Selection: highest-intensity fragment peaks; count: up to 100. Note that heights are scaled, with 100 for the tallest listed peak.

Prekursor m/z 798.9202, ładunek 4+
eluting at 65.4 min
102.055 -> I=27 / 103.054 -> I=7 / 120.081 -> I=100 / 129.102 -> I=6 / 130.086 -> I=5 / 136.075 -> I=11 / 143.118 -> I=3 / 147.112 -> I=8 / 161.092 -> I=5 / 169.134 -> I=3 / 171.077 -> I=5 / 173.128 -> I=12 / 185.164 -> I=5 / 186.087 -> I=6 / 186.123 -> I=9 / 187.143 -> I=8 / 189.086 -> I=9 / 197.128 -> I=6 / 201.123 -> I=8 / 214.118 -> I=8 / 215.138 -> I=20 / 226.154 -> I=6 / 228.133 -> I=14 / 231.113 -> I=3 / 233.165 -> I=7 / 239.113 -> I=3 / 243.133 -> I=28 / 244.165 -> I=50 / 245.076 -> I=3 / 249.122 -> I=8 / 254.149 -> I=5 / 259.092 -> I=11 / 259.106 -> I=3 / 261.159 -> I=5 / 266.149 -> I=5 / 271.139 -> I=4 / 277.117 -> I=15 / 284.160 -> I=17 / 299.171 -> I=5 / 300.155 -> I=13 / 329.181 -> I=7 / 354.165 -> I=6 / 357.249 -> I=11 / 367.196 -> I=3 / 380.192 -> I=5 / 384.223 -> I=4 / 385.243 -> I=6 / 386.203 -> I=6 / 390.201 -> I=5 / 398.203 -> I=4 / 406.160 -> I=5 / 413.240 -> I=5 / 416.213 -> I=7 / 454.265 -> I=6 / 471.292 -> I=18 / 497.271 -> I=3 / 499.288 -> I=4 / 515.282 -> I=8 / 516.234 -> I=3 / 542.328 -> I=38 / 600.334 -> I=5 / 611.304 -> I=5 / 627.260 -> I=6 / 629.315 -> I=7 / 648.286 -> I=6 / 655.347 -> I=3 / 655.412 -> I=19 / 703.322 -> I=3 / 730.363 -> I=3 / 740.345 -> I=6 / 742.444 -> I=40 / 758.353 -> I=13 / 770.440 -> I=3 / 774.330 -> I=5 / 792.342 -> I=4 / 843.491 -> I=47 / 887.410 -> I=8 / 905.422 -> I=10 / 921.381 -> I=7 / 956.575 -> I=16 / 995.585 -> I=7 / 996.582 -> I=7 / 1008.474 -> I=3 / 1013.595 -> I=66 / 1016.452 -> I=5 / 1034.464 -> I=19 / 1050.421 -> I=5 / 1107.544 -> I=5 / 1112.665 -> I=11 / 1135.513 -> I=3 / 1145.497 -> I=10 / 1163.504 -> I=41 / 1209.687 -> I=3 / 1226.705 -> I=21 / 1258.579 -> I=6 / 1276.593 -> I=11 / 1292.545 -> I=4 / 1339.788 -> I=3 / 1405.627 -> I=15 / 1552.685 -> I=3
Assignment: LEGLTDEFEELEFLSTINVGLTSIANLPK 99%
PTMs: none
Elemental formula: C144H230N32O49
Monoisotopic mass: 3191.6489 Da
Precursor mass error: +0.9 ppm
Taxon: Homo sapiens
Observed mass: 3191.652 Da
Stretches of unproven order: L1-E2, T5-D6, F13-T16
Fragment annotation: 102.055 = immonium E | 120.081 = immonium F | 129.102 = y1-H2O | 130.086 = y1-NH3 | 147.112 = y1 | 161.092 = int ST-CO | 171.077 = int ST-H2O | 173.128 = int LS-CO | 186.087 = int AN | 186.123 = int NV-CO | 189.086 = int ST | 201.123 = int LS | 214.118 = int NV | 215.138 = a2 | 226.154 = y2-H2O | 228.133 = int IN | 233.165 = int FL-CO | 243.133 = b2 | 244.165 = y2 | 245.076 = int DE | 249.122 = int EF-CO | 259.092 = int EE | 259.106 = int EF-H2O | 261.159 = int FL | 271.139 = int NVG | 277.117 = int EF | 299.171 = int IAN | 300.155 = b3 | 329.181 = int TIN | 357.249 = y3 | 384.223 = int INVG | 385.243 = a4 | 386.203 = int SIAN | 390.201 = int LEF | 406.160 = int EFE | 413.240 = b4 | 416.213 = int STIN | 454.265 = y4-NH3 | 471.292 = y4 | 542.328 = y5 | 611.304 = b6-H2O | 629.315 = b6 | 655.412 = y6 | 730.363 = a7 | 740.345 = b7-H2O | 742.444 = y7 | 758.353 = b7 | 843.491 = y8 | 887.410 = b8-H2O | 905.422 = b8 | 956.575 = y9 | 995.585 = y10-H2O | 996.582 = y10-H2O isotope | 1013.595 = y10 | 1016.452 = b9-H2O | 1034.464 = b9 | 1112.665 = y11 | 1135.513 = a10 | 1145.497 = b10-H2O | 1163.504 = b10 | 1209.687 = y12-NH3 | 1226.705 = y12 | 1258.579 = b11-H2O | 1276.593 = b11 | 1339.788 = y13 | 1405.627 = b12

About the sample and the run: The sample analysed here came from Homo sapiens. Conditions of this sample: strain: HEK293; material: cells; extract: total proteome; method: SILAC labelling; fraction: 05. Digestion of the proteins employed trypsin. Spectra were acquired by HCD fragmentation.